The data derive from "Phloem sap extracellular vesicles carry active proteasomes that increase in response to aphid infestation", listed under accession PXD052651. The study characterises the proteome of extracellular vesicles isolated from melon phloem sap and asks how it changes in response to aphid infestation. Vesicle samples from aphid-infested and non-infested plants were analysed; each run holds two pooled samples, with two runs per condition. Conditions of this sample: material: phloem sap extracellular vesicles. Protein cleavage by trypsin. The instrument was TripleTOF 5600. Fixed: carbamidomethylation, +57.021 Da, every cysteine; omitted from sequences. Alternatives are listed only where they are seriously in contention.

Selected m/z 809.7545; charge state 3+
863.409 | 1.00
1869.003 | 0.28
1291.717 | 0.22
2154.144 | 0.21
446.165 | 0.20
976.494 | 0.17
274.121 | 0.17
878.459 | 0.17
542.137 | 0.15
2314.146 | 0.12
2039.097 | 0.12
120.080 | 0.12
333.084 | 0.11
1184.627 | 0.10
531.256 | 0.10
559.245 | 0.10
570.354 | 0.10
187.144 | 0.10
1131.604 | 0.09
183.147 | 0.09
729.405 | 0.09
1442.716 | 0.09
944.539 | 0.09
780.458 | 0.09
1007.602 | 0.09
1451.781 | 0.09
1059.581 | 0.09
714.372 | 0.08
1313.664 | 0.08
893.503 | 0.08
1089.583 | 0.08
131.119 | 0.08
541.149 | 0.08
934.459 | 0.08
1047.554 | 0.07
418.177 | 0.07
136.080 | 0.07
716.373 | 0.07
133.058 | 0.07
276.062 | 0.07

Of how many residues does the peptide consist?
The peptide is 23 residues long.

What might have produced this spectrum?
ICDGILSLLESHLIPSASSAESK (confidence 0.99)

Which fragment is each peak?
863.409 y9 | 1869.003 y18 | 2154.144 y21 | 446.165 b4 | 976.494 y10 | 274.121 b2 | 878.459 y17 2+ | 2314.146 y22 | 2039.097 y20 | 333.084 int CDG | 531.256 a5 | 559.245 b5 | 1442.716 y14 | 1451.781 b13 | 1313.664 y13 | 1089.583 y11 | 418.177 a4 | 276.062 int CD

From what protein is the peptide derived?
14-3-3 protein (E5676_scaffold637G00140, A0A5A7U0H1), residues 102 to 124.

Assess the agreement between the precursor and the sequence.
Taking 809.7527 as the calculated m/z, the error equals +2.2 ppm.